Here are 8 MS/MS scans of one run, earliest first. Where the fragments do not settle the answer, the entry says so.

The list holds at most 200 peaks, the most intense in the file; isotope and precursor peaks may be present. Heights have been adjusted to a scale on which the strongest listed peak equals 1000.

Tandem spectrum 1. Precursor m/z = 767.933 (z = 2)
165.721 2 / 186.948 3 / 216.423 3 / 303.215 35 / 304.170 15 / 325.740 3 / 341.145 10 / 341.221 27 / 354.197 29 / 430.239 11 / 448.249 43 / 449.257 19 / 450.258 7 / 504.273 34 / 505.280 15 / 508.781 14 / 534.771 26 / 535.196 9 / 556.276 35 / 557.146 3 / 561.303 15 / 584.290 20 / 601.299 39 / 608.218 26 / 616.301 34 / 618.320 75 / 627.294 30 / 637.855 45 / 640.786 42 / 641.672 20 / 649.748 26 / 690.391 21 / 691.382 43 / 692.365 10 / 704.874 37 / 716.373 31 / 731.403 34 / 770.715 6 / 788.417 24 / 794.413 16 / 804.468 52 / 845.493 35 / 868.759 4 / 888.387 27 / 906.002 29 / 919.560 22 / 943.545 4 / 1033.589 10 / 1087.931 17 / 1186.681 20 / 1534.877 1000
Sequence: K[+57.0215]YVGSVILNDNKK
Conf.: leaning
Lower-ranked matches: [+57.0215]-KYVGSVILNDNKK (doubtful)
Peak annotations under the best match:
m/z 430.239: b(3)-H2O
m/z 448.249: b(3)
m/z 504.273: y(4)
m/z 505.280: y(4) iso1
m/z 601.299: y(5)-NH3
m/z 618.320: y(5)
m/z 691.382: b(6)
m/z 731.403: y(6)
m/z 804.468: b(7)
m/z 943.545: y(8)
m/z 1186.681: y(11)

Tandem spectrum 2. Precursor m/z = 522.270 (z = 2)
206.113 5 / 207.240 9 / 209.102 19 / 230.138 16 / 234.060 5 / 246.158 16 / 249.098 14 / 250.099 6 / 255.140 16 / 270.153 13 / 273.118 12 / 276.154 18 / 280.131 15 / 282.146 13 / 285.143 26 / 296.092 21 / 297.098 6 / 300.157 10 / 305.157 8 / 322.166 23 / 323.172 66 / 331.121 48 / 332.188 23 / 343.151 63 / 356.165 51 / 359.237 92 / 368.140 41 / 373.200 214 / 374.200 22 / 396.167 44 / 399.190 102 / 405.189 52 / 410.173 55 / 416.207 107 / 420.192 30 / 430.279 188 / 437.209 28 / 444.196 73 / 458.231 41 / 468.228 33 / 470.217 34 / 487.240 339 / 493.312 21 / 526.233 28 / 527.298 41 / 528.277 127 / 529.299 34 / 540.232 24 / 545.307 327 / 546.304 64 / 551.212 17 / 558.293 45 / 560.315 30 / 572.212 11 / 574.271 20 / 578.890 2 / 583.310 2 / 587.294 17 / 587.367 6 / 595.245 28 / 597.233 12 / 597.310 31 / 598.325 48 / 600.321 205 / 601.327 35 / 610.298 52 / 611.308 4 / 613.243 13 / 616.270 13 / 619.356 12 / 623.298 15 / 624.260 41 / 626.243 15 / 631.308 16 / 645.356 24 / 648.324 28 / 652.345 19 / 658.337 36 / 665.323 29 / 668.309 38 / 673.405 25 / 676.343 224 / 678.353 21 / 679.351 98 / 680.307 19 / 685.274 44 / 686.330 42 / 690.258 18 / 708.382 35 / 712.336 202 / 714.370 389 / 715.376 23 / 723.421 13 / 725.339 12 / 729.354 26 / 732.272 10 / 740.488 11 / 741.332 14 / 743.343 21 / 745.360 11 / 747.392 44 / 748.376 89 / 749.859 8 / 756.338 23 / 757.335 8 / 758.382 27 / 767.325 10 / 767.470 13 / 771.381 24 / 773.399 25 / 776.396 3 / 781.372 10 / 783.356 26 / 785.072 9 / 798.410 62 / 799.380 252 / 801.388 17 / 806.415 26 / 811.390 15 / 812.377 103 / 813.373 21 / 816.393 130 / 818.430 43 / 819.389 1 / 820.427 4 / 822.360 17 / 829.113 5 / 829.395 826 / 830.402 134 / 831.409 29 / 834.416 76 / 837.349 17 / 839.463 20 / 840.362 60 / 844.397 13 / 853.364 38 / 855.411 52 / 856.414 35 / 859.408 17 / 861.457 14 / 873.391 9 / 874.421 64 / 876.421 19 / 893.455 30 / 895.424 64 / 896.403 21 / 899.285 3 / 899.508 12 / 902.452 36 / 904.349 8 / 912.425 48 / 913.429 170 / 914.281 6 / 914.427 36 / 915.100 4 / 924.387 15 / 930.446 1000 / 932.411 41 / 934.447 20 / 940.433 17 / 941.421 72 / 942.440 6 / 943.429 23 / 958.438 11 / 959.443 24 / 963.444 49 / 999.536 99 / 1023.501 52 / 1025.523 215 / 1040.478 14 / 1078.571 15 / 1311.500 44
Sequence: IGGS[-18.0106]AMDAIAR
Conf.: fairly confident
Lower-ranked matches: none close
PTMs: dehydration on S4 | Calculated monoisotopic mass: 1042.5230 Da | Bonds covered: 9 of 10 | Source protein: ATP synthase subunit c (atpE, A0A1B2TZ51) | Position in protein: 24-34 | Organism: Flavobacterium johnsoniae
Peak annotations:
m/z 246.158: y(2)
m/z 300.157: DAI internal
m/z 359.237: y(3)
m/z 430.279: y(4)
m/z 437.209: y(9)++
m/z 527.298: y(5)-H2O
m/z 528.277: y(5)-NH3
m/z 545.307: y(5)
m/z 658.337: y(6)-H2O
m/z 676.343: y(6)
m/z 747.392: y(7)
m/z 799.380: y(8)-NH3
m/z 816.393: y(8)
m/z 855.411: y(9)-H2O
m/z 856.414: y(9)-H2O iso1
m/z 912.425: y(10)-H2O
m/z 913.429: y(10)-NH3
m/z 914.427: y(10)-NH3 iso1
m/z 930.446: y(10)

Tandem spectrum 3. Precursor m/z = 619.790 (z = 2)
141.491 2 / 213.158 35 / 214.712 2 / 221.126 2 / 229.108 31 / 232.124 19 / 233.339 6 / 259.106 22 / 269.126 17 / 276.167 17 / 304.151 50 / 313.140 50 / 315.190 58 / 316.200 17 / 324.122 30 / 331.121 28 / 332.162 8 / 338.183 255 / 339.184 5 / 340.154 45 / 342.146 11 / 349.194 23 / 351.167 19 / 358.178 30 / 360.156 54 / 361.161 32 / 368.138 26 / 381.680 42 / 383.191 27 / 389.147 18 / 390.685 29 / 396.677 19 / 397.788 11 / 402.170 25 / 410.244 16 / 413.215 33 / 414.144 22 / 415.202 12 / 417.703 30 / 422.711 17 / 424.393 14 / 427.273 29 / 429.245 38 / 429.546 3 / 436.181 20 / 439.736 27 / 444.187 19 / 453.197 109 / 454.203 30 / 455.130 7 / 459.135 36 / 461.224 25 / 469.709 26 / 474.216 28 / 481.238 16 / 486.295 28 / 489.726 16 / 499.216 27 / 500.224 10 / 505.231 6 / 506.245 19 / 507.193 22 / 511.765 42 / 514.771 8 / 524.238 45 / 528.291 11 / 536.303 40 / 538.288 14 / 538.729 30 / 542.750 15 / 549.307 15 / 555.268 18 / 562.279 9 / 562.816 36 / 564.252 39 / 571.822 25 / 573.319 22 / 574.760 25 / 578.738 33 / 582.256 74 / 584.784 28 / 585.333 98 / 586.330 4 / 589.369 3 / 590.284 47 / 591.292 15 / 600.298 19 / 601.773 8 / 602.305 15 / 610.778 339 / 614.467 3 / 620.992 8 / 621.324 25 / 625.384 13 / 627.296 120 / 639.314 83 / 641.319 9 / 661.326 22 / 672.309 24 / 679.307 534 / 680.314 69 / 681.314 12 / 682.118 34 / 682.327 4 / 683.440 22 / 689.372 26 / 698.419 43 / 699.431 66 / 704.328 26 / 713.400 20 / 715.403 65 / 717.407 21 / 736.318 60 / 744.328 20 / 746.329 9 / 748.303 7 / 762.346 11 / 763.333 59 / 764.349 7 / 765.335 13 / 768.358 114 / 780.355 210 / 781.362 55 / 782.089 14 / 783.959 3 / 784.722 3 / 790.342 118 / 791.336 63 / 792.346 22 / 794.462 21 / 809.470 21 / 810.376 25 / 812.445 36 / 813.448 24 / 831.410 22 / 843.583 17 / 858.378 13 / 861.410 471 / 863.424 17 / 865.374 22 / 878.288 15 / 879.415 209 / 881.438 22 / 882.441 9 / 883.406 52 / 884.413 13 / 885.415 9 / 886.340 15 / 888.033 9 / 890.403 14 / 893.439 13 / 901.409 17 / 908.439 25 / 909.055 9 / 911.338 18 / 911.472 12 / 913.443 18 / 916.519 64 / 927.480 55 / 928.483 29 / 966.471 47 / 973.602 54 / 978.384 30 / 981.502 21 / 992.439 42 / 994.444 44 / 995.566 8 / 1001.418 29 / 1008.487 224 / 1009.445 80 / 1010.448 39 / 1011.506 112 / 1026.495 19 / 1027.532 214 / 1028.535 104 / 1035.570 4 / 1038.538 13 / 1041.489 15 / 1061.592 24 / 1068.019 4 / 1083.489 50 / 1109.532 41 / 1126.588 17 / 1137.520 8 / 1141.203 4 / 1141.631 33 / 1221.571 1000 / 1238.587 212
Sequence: ETFVT[-18.0106]PEDYR
Conf.: doubtful
Lower-ranked matches: ET[-18.0106]FVTPEDYR (doubtful)
Peak annotations under the best match:
m/z 338.183: y(2)
m/z 339.184: y(2) iso1
m/z 340.154: y(5)++
m/z 360.156: b(3)-H2O
m/z 381.680: y(6)++
m/z 436.181: y(3)-NH3
m/z 555.268: y(9)++
m/z 564.252: y(4)-H2O
m/z 582.256: y(4)
m/z 610.778: precursor-H2O++
m/z 639.314: b(6)-H2O
m/z 679.307: y(5)
m/z 680.314: y(5) iso1
m/z 681.314: y(5) iso2
m/z 744.328: y(6)-H2O
m/z 762.346: y(6)
m/z 768.358: b(7)-H2O
m/z 861.410: y(7)
m/z 901.409: b(8)
m/z 1008.487: y(8)
m/z 1109.532: y(9)

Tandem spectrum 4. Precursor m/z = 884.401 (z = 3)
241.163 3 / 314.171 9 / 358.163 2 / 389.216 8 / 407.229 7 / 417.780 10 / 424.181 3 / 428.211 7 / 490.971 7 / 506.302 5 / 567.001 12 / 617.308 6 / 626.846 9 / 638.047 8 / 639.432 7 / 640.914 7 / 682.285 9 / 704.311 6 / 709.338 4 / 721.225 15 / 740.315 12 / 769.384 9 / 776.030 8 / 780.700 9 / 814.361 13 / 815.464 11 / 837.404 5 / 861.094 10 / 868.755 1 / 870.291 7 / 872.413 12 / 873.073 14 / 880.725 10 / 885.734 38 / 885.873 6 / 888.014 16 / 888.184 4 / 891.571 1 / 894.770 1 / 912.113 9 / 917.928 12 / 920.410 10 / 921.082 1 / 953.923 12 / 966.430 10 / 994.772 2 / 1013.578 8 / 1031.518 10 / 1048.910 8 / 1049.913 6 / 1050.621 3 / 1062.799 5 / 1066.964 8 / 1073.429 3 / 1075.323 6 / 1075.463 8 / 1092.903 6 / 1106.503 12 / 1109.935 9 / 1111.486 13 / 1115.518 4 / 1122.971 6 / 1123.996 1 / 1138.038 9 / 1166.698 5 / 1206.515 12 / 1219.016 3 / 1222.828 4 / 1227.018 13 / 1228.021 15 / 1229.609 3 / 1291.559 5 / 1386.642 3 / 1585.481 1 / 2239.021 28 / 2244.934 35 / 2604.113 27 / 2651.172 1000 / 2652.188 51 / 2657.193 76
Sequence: VVNDK[+57.0215]PDFEC[+57.0215]MVEGHTDDVPYK
Conf.: doubtful
Lower-ranked matches: VVNDKPDFEC[+57.0215]MVEGH[+57.0215]TDDVPYK (doubtful)
Peak annotations under the best match:
m/z 389.216: y(3)-H2O
m/z 407.229: y(3)
m/z 428.211: b(4)
m/z 506.302: y(4)
m/z 837.404: y(7)
m/z 1073.429: b(18)++
m/z 1122.971: b(19)++
m/z 1227.018: y(20)++
m/z 2244.934: b(19)
m/z 2651.172: precursor
m/z 2652.188: precursor iso1

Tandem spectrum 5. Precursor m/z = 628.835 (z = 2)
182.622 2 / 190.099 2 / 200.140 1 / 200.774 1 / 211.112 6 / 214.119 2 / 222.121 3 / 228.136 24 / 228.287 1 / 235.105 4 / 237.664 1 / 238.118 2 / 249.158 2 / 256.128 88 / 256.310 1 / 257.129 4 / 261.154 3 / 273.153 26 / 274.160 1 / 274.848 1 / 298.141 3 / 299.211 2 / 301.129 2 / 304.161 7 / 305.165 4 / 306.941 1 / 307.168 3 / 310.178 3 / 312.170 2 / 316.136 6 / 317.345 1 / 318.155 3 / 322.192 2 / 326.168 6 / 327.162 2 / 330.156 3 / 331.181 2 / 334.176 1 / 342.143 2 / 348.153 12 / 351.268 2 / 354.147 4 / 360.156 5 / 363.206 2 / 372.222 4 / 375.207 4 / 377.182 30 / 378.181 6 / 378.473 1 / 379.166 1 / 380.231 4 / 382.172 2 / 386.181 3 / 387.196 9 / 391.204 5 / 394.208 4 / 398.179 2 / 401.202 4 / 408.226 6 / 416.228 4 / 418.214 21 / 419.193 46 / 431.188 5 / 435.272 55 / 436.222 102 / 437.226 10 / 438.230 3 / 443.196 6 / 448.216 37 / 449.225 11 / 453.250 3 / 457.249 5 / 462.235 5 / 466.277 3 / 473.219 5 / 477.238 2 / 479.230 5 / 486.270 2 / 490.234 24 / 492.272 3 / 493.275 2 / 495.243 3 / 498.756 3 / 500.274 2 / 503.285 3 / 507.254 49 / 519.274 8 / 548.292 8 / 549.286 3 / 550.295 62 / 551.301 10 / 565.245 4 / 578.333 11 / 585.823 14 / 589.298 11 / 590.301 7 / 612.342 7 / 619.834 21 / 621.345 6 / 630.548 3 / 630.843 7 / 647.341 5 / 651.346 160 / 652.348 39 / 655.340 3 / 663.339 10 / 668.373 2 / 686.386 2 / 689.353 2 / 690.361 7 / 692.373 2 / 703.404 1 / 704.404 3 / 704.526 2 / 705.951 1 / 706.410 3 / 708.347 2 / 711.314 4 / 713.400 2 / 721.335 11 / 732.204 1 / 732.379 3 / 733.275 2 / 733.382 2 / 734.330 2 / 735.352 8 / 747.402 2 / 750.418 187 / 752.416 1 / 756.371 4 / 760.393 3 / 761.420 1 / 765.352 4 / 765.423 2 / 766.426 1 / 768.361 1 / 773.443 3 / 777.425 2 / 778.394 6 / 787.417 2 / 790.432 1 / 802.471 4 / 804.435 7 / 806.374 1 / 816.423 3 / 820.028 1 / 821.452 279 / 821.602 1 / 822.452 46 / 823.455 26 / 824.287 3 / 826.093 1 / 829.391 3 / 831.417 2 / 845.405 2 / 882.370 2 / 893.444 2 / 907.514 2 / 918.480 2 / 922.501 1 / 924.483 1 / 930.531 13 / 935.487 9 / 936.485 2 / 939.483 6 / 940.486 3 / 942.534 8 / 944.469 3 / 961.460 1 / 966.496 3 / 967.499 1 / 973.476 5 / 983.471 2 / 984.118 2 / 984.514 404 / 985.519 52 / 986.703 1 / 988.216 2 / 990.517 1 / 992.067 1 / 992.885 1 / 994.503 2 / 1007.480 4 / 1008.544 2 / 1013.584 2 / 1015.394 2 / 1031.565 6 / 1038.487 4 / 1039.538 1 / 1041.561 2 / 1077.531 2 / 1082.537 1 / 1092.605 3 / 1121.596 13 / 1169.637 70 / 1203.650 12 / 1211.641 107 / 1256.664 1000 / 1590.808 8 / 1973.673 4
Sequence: SK[+57.0215]YAVTDLFR
Conf.: fairly confident
Lower-ranked matches: none close
PTMs: carbamidomethylation on K2 | Calculated monoisotopic mass: 1255.6561 Da | Bonds covered: 9 of 9 | Source protein: Large ribosomal subunit protein bL17 (rplQ, A5FN14) | Position in protein: 72-81 | Organism: Flavobacterium johnsoniae
Peak annotations:
m/z 256.128: b(2)-NH3
m/z 257.129: b(2)-NH3 iso1
m/z 273.153: b(2)
m/z 322.192: y(2)
m/z 334.176: YAV internal
m/z 408.226: a(3)
m/z 418.214: b(3)-H2O
m/z 419.193: b(3)-NH3
m/z 435.272: y(3)
m/z 436.222: b(3)
m/z 437.226: b(3) iso1
m/z 438.230: b(3) iso2
m/z 477.238: TDLF internal
m/z 490.234: b(4)-NH3
m/z 507.254: b(4)
m/z 550.295: y(4)
m/z 551.301: y(4) iso1
m/z 589.298: b(5)-NH3
m/z 590.301: b(5)-NH3 iso1
m/z 619.834: precursor-H2O++
m/z 651.346: y(5)
m/z 652.348: y(5) iso1
m/z 689.353: b(6)-H2O
m/z 750.418: y(6)
m/z 804.435: y(7)-NH3
m/z 821.452: y(7)
m/z 822.452: y(7) iso1
m/z 823.455: y(7) iso2
m/z 935.487: b(8)
m/z 936.485: b(8) iso1
m/z 966.496: y(8)-H2O
m/z 967.499: y(8)-H2O iso1
m/z 984.514: y(8)
m/z 985.519: y(8) iso1
m/z 1082.537: b(9)
m/z 1169.637: y(9)
m/z 1256.664: precursor

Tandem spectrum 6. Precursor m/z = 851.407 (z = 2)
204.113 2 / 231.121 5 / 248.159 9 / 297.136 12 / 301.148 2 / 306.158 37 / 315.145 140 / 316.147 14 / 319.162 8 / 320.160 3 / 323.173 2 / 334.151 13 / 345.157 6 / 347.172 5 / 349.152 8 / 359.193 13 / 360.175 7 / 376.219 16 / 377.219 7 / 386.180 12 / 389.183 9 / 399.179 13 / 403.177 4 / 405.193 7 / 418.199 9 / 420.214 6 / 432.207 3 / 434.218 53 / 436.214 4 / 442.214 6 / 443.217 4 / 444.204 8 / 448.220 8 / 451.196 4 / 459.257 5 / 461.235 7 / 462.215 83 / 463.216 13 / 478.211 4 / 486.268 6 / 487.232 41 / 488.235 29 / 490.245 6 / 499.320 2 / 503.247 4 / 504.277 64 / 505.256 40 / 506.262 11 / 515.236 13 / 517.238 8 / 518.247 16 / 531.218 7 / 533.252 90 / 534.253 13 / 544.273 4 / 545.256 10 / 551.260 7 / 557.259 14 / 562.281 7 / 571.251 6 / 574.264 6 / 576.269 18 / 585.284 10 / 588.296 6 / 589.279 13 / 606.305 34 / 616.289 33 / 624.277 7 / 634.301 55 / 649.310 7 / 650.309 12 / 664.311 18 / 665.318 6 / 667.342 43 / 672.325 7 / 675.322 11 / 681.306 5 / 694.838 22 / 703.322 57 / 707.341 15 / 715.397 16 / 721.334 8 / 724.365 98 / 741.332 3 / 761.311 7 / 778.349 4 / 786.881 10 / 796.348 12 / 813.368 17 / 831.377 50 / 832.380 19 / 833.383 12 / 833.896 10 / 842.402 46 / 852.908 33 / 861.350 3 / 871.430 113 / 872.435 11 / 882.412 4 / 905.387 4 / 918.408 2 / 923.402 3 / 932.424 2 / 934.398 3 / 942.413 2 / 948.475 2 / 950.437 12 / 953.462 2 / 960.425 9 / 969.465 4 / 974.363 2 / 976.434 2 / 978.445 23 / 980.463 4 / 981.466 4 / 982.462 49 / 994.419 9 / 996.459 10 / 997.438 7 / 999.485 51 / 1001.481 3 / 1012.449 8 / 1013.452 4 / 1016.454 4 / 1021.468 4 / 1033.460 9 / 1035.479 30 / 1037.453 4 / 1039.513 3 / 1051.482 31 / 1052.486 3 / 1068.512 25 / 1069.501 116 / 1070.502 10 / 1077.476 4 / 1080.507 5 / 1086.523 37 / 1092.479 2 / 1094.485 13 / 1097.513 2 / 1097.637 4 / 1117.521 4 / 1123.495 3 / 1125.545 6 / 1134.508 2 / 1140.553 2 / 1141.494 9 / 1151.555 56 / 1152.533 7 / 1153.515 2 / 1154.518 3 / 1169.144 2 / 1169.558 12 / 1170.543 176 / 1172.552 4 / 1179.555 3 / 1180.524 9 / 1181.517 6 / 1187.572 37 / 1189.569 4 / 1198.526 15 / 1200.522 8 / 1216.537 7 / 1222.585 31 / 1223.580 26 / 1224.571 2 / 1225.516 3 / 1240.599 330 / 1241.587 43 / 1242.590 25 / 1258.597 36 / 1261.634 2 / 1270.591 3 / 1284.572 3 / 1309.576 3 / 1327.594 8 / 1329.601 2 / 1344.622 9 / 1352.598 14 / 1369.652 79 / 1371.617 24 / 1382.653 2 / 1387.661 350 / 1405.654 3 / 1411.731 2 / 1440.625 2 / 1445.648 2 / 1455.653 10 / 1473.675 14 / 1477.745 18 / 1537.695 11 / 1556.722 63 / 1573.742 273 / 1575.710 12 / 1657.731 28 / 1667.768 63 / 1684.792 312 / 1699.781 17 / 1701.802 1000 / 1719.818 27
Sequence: GAWFATS[-18.0106]QFGYQQTK
Conf.: leaning
Lower-ranked matches: GAWFAT[-18.0106]SQFGYQQTK (doubtful)
Peak annotations under the best match:
m/z 248.159: y(2)
m/z 297.136: b(3)-H2O
m/z 315.145: b(3)
m/z 316.147: b(3) iso1
m/z 320.160: FAT internal
m/z 345.157: S[-18.0106]QF internal
m/z 349.152: GYQ internal
m/z 359.193: y(3)-NH3
m/z 376.219: y(3)
m/z 377.219: y(3) iso1
m/z 389.183: FATS[-18.0106] internal
m/z 405.193: AWF internal
m/z 434.218: a(4)
m/z 436.214: y(7)++
m/z 444.204: b(4)-H2O
m/z 462.215: b(4)
m/z 463.216: b(4) iso1
m/z 486.268: y(4)-H2O
m/z 504.277: y(4)
m/z 505.256: a(5)
m/z 506.262: a(5) iso1
m/z 515.236: b(5)-H2O
m/z 533.252: b(5)
m/z 534.253: b(5) iso1
m/z 585.284: y(10)++
m/z 606.305: a(6)
m/z 616.289: b(6)-H2O
m/z 634.301: b(6)
m/z 650.309: y(5)-NH3
m/z 667.342: y(5)
m/z 675.322: a(7)
m/z 703.322: b(7)
m/z 707.341: y(6)-NH3
m/z 724.365: y(6)
m/z 813.368: b(8)-H2O
m/z 831.377: b(8)
m/z 832.380: b(8) iso1
m/z 833.383: b(8) iso2
m/z 842.402: precursor-H2O++
m/z 871.430: y(7)
m/z 872.435: y(7) iso1
m/z 960.425: b(9)-H2O
m/z 978.445: b(9)
m/z 982.462: y(8)-NH3
m/z 999.485: y(8)
m/z 1035.479: b(10)
m/z 1051.482: y(9)-NH3
m/z 1052.486: y(9)-NH3 iso1
m/z 1068.512: y(9)
m/z 1151.555: y(10)-H2O
m/z 1152.533: y(10)-NH3
m/z 1169.558: y(10)
m/z 1170.543: a(11)
m/z 1180.524: b(11)-H2O
m/z 1181.517: b(11)-H2O iso1
m/z 1198.526: b(11)
m/z 1222.585: y(11)-H2O
m/z 1223.580: y(11)-H2O iso1
m/z 1240.599: y(11)
m/z 1309.576: b(12)-NH3
m/z 1369.652: y(12)-H2O
m/z 1387.661: y(12)
m/z 1537.695: b(14)-H2O
m/z 1556.722: y(13)-NH3
m/z 1573.742: y(13)
m/z 1701.802: precursor

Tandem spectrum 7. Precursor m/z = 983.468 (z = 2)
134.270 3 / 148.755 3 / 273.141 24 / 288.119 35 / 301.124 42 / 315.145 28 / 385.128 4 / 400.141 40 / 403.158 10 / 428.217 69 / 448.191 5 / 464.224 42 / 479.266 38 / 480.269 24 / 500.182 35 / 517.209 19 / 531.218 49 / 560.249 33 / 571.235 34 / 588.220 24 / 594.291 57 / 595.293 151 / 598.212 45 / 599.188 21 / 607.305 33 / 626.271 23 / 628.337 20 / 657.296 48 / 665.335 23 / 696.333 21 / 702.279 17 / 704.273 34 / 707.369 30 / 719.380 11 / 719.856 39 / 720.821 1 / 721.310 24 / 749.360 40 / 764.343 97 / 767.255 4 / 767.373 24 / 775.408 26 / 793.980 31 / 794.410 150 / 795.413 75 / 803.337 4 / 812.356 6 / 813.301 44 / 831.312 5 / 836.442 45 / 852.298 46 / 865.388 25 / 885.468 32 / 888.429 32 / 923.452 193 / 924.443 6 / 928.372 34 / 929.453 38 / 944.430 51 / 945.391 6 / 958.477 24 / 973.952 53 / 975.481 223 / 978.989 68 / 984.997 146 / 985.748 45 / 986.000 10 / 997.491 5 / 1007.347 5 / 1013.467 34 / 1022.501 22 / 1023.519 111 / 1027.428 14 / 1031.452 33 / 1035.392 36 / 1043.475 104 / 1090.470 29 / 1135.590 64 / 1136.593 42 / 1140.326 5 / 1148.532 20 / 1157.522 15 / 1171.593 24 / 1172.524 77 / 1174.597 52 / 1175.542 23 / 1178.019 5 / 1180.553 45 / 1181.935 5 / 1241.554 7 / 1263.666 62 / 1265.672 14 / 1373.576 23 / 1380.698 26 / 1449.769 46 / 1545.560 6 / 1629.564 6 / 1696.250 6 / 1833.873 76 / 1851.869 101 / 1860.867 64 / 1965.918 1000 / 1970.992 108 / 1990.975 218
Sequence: NWDTADQLVESIN[+0.9840]GFQK
Conf.: fairly confident
Lower-ranked matches: none close
PTMs: deamidation on N13 | Calculated monoisotopic mass: 1964.9116 Da | Bonds covered: 11 of 16
Peak annotations:
m/z 288.119: DTA internal
m/z 301.124: b(2)
m/z 428.217: ADQL internal
m/z 479.266: y(4)
m/z 480.269: y(4) iso1
m/z 500.182: b(4)-NH3
m/z 517.209: b(4)
m/z 594.291: y(5)
m/z 707.369: y(6)
m/z 767.373: y(14)-NH3++
m/z 794.410: y(7)
m/z 795.413: y(7) iso1
m/z 803.337: a(7)
m/z 813.301: b(7)-H2O
m/z 831.312: b(7)
m/z 923.452: y(8)
m/z 944.430: b(8)
m/z 1022.501: y(9)
m/z 1043.475: b(9)
m/z 1135.590: y(10)
m/z 1136.593: y(10) iso1
m/z 1172.524: b(10)
m/z 1241.554: b(11)-H2O
m/z 1263.666: y(11)
m/z 1833.873: y(16)-H2O
m/z 1851.869: y(16)
m/z 1965.918: precursor

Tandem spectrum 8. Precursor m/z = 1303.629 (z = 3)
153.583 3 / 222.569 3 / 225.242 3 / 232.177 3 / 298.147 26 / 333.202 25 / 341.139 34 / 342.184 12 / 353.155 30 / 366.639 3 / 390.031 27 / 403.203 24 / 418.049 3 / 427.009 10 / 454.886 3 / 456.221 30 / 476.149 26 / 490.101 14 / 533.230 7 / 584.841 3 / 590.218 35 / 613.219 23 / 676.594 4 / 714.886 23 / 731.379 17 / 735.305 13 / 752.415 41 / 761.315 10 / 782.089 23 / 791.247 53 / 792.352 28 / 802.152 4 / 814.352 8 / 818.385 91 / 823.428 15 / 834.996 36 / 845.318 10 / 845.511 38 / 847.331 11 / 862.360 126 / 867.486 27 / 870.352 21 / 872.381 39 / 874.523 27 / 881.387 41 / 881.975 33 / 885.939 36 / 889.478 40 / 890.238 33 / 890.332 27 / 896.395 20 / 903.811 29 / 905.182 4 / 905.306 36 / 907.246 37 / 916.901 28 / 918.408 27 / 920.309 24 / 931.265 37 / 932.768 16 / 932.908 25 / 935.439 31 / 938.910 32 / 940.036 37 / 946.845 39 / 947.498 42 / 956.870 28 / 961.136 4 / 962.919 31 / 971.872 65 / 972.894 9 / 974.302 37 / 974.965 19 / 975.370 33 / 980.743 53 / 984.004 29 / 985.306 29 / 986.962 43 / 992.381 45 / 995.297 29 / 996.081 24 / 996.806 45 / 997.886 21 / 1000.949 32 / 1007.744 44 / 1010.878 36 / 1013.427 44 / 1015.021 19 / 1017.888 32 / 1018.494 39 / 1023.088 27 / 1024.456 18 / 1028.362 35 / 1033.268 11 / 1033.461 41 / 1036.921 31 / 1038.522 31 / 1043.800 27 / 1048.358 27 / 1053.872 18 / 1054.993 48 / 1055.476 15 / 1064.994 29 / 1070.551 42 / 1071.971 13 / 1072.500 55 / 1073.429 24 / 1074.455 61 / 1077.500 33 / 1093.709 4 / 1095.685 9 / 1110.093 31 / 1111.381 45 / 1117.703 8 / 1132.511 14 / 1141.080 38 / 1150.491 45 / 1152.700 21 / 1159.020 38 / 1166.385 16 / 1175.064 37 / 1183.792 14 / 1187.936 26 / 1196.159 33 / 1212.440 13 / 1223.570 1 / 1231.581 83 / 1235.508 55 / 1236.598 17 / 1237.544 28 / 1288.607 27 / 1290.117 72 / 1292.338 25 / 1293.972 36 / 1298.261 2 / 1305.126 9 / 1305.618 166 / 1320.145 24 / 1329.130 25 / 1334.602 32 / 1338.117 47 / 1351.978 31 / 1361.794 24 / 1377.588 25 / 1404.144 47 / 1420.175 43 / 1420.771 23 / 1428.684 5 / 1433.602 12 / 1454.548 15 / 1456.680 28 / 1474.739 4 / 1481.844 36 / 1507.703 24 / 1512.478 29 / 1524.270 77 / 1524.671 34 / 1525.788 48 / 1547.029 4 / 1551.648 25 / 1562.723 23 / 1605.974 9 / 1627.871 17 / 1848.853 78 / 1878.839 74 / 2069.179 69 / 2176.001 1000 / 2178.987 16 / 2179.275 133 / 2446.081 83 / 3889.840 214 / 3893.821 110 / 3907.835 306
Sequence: GNSSVSN[+0.9840]SQPLYVIDGIPMLNSGSGQPNDTFGSLAGGNR
Conf.: doubtful
Lower-ranked matches: GN[+0.9840]SSVSNSQPLYVIDGIPMLNSGSGQPNDTFGSLAGGNR (doubtful); GNSSVSNSQ[+0.9840]PLYVIDGIPMLNSGSGQPNDTFGSLAGGNR (doubtful)
Peak annotations under the best match:
m/z 403.203: y(4)
m/z 731.379: y(8)
m/z 845.318: b(9)-NH3
m/z 862.360: b(9)
m/z 918.408: y(19)++
m/z 974.965: y(20)++
m/z 1055.476: b(11)-NH3
m/z 1072.500: b(11)
m/z 1077.500: y(11)-NH3
m/z 1231.581: y(25)++
m/z 1288.607: y(13)-NH3
m/z 1305.618: y(13)
m/z 1329.130: y(27)-NH3++
m/z 1334.602: b(13)
m/z 1524.270: y(30)++
m/z 1562.723: b(15)

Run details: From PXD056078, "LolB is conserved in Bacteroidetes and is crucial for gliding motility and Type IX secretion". Sample from Flavobacterium johnsoniae. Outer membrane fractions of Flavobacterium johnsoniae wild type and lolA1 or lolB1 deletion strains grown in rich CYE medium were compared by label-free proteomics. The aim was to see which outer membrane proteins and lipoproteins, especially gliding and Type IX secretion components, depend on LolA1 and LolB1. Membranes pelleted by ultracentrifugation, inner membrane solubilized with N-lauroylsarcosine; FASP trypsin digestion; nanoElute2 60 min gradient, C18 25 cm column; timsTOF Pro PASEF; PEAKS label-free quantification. Proteolytic enzyme: trypsin. The experiment used timsTOF Pro as its mass spectrometer.